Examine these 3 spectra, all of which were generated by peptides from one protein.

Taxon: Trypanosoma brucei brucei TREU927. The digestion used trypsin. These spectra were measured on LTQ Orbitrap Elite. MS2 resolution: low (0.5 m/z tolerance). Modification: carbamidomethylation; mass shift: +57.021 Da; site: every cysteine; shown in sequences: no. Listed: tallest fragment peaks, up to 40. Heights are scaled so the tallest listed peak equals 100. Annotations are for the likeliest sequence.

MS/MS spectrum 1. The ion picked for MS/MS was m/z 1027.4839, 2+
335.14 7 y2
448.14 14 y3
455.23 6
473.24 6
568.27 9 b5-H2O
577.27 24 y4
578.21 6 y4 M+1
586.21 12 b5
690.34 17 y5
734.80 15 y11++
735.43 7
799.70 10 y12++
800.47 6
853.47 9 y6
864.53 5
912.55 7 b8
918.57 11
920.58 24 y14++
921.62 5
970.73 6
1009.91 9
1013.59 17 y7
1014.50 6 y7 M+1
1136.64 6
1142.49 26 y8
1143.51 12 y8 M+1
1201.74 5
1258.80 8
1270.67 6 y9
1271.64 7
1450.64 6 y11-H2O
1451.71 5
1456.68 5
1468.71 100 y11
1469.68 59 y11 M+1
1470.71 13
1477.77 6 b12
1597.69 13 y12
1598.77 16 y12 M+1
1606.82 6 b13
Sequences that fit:
#1 LTLEEPTQECYLELCR, firm

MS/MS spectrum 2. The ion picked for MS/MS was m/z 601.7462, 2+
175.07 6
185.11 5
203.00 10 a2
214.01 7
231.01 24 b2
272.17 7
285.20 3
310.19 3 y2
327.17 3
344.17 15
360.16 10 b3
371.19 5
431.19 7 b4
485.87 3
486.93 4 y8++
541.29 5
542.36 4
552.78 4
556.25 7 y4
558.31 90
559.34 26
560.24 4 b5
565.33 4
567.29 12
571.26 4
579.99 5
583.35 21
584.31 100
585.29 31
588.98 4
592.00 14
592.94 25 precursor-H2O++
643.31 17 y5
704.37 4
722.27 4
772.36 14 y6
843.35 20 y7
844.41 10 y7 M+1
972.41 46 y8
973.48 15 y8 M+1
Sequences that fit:
#1 TEEAESDMYK, firm

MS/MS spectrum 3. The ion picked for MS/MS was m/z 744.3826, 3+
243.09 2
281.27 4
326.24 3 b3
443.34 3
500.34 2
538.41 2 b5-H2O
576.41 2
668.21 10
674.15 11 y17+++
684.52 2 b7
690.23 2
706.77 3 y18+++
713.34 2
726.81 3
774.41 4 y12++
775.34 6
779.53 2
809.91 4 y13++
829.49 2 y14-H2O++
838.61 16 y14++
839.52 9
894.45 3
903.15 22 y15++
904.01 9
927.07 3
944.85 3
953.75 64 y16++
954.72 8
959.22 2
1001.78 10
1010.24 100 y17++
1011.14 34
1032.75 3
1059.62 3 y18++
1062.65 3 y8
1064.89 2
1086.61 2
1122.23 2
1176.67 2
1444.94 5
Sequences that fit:
#1 LVITEGALMQLEDELYEHK, firm

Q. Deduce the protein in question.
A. Large ribosomal subunit protein uL4m (Tb11.02.3810, Q385G8).

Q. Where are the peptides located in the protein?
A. LTLEEPTQECYLELCR (134-149), LVITEGALMQLEDELYEHK (241-259), TEEAESDMYK (300-309).

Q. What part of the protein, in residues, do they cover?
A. Covered: 45 of 351 residues = 13%.